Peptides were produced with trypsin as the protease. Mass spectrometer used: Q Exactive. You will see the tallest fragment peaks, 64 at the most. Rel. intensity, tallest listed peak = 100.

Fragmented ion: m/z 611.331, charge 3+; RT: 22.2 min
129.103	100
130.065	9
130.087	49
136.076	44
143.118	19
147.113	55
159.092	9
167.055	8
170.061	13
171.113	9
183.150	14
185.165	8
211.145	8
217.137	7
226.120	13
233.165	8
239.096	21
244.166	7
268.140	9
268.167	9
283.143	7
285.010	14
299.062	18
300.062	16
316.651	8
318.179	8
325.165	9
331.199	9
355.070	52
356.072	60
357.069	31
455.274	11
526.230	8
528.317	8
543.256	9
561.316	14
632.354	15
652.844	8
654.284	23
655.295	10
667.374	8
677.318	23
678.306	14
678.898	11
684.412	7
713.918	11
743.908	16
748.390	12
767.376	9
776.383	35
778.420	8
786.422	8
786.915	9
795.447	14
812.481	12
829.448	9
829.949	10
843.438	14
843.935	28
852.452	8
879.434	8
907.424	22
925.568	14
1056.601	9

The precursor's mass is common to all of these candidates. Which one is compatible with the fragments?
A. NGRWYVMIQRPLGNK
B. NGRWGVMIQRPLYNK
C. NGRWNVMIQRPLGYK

Option A, NGRWYVMIQRPLGNK. Per candidate, the matched b and y ions number 13 for A, 3 for B and 2 for C.

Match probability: 99%
Fragment annotation: 129.103 y1-H2O; 130.087 y1-NH3; 136.076 imm(Y); 147.113 y1; 159.092 imm(W); 268.167 int. PLG; 318.179 y3; 528.317 y5; 652.844 b10^2+; 677.318 b5; 684.412 y6; 748.390 a6; 776.383 b6; 786.422 b13^2+; 795.447 y7-NH3; 812.481 y7; 843.438 b14^2+; 843.935 b14^2+ M+1; 879.434 a7; 907.424 b7; 925.568 y8; 1056.601 y9